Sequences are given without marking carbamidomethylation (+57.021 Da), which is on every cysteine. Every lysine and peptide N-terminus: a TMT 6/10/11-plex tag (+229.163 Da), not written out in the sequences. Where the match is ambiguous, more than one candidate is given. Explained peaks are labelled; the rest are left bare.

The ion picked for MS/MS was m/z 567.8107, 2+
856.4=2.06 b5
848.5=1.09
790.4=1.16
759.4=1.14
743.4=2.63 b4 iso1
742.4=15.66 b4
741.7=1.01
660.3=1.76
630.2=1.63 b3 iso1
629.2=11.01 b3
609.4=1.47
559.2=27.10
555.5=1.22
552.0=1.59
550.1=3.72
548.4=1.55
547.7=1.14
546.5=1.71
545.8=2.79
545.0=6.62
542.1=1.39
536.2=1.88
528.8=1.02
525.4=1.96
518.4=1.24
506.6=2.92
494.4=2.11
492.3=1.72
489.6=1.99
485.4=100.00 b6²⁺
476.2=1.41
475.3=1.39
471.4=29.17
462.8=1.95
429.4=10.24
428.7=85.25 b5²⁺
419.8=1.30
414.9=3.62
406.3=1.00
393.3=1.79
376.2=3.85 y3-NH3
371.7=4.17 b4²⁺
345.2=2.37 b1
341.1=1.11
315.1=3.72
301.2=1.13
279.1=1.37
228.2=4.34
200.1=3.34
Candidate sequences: {"DFHINLF": 0.99}
PTMs: only the fixed ones | Chemical formula: C52[13C]4H80N11[15N]O13 | Precursor mass error: -0.3 ppm | Bond coverage: 5 of 6 | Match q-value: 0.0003 | Cleavage: one end was not made by the enzyme

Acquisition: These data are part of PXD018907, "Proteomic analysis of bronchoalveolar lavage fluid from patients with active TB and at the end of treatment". Sample origin: Homo sapiens. Cleavage enzyme: trypsin. Fragmentation was carried out by CID, with Orbitrap Fusion Lumos as the instrument. Fragments were measured at unit resolution, so match them within 0.5 m/z.